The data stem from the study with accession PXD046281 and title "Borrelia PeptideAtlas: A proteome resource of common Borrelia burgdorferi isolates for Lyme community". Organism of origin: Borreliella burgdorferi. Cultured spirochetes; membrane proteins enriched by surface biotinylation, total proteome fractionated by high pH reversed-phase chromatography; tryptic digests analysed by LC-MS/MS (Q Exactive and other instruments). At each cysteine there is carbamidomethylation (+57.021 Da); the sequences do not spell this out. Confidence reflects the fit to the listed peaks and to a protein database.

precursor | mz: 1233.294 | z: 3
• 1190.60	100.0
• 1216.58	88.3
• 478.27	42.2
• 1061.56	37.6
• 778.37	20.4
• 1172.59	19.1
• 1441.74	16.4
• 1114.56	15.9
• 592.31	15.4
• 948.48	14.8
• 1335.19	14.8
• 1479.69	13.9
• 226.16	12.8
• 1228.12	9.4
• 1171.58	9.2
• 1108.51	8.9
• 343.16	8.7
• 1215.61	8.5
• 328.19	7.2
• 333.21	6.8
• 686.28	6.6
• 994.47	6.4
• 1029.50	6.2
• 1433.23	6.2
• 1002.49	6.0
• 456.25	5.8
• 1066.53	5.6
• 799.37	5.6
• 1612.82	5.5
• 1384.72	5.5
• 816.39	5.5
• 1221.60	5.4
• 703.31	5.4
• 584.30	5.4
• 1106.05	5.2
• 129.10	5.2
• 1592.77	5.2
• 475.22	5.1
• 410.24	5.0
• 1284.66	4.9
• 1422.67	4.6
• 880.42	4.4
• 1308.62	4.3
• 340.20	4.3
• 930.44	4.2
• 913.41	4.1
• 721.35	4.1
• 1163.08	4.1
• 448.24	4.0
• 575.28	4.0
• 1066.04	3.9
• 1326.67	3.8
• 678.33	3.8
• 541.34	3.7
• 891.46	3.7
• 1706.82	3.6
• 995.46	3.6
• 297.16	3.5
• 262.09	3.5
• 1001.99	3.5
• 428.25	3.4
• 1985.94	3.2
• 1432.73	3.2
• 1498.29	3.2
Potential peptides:
* VDLM[Oxidation]NNINVTIINPKPAQNLGNSLNNTTTEDSVK: 0.99
Elemental formula: C155H261N45O57S | Intensity explained: 39% | Backbone bonds with an ion: 24 of 33
Matched peaks: 333.21 -> y3+, 448.24 -> y4+, 678.33 -> y6+, 880.42 -> y8+, 994.47 -> y9+, 1108.51 -> y10+, 1221.60 -> y11+, 1308.62 -> y12+, 1422.67 -> y13+, 1479.69 -> y14+, 1592.77 -> y15+, 1706.82 -> y16+, 1001.99 -> y19++, 1066.04 -> y20++, 1114.56 -> y21++, 1171.58 -> y22++, 1228.12 -> y23++, 1284.66 -> y24++, 1335.19 -> y25++, 1384.72 -> y26++, 1441.74 -> y27++, 1498.29 -> y28++, 328.19 -> b3+, 475.22 -> b4+, 703.31 -> b6+, 816.39 -> b7+, 930.44 -> b8+, 1029.50 -> b9+, 129.10 -> y1-H2O+, 1985.94 -> y19-NH3+, 1106.05 -> y21-NH3++, 1163.08 -> y22-NH3++, 1326.67 -> y25-NH3++, 1432.73 -> y27-H2O++, 1433.23 -> y27-NH3++, 686.28 -> b6-NH3+, 799.37 -> b7-NH3+, 913.41 -> b8-NH3+, 297.16 -> int PAQ, 340.20 -> int NPK, 428.25 -> int INVT, 995.46 -> y9+ M+1, 1002.49 -> y19++ M+1, 1066.53 -> y20++ M+1